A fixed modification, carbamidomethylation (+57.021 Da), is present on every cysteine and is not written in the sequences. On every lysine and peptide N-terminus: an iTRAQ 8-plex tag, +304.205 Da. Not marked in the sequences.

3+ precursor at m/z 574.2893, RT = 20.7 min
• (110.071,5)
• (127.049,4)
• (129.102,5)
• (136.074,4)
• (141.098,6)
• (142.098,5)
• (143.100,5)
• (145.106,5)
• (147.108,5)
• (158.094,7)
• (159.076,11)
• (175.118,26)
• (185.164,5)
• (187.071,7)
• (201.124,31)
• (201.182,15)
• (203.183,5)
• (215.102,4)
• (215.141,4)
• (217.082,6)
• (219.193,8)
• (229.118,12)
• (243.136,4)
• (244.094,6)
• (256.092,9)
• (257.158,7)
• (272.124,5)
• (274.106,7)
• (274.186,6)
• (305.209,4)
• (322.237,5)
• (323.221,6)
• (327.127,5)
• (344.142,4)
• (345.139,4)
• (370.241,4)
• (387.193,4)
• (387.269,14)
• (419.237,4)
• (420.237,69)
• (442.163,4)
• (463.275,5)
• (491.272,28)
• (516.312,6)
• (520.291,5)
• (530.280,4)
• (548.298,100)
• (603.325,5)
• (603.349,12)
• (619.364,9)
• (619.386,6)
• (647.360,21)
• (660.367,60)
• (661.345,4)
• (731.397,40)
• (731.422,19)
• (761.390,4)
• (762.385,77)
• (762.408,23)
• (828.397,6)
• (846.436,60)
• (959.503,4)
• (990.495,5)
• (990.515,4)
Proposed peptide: DAGVDIDAGSELVR
Est. probability: 0.99
Modifications: only the fixed ones | Elemental formula: C65[13C]7H121N20[15N]O27 | Precursor mass error: -28.2 ppm | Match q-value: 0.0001 | Observed mass: 1719.846 Da
Fragment matches:
• (110.071,5) <unknown>
• (127.049,4) <unknown>
• (129.102,5) <unknown>
• (136.074,4) <unknown>
• (141.098,6) <unknown>
• (142.098,5) <unknown>
• (143.100,5) <unknown>
• (145.106,5) <unknown>
• (147.108,5) <unknown>
• (158.094,7) <y1-17>
• (159.076,11) <DA-28 internal>
• (175.118,26) <y1>
• (185.164,5) <unknown>
• (187.071,7) <DA internal>
• (201.124,31) <DI-28 internal>
• (201.182,15) <unknown>
• (203.183,5) <unknown>
• (215.102,4) <VD internal>
• (215.141,4) <unknown>
• (217.082,6) <SE internal>
• (219.193,8) <unknown>
• (229.118,12) <DI internal>
• (243.136,4) <unknown>
• (244.094,6) <unknown>
• (256.092,9) <unknown>
• (257.158,7) <y2-17>
• (272.124,5) <GVD internal>
• (274.106,7) <unknown>
• (274.186,6) <y2>
• (305.209,4) <intact tag>
• (322.237,5) <unknown>
• (323.221,6) <unknown>
• (327.127,5) <unknown>
• (344.142,4) <DID internal>
• (345.139,4) <AGSE internal>
• (370.241,4) <y3-17>
• (387.193,4) <unknown>
• (387.269,14) <y3>
• (419.237,4) <unknown>
• (420.237,69) <b1>
• (442.163,4) <unknown>
• (463.275,5) <a2>
• (491.272,28) <b2>
• (516.312,6) <y4>
• (520.291,5) <a3>
• (530.280,4) <b3-18>
• (548.298,100) <b3>
• (603.325,5) <unknown>
• (603.349,12) <y5>
• (619.364,9) <a4>
• (619.386,6) <unknown>
• (647.360,21) <b4>
• (660.367,60) <y6>
• (661.345,4) <unknown>
• (731.397,40) <y7>
• (731.422,19) <unknown>
• (761.390,4) <unknown>
• (762.385,77) <b5>
• (762.408,23) <unknown>
• (828.397,6) <unknown>
• (846.436,60) <y8>
• (959.503,4) <y9>
• (990.495,5) <b7>
• (990.515,4) <unknown>

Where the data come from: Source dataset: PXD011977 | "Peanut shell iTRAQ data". The sample is from Arachis hypogaea. Sample details: run type: fraction series; material: shell; extract: high-pH reversed-phase peptide fraction; itraq channels: mixed treatment conditions. Digestion of the proteins employed trypsin. Spectra were acquired on TripleTOF 5600.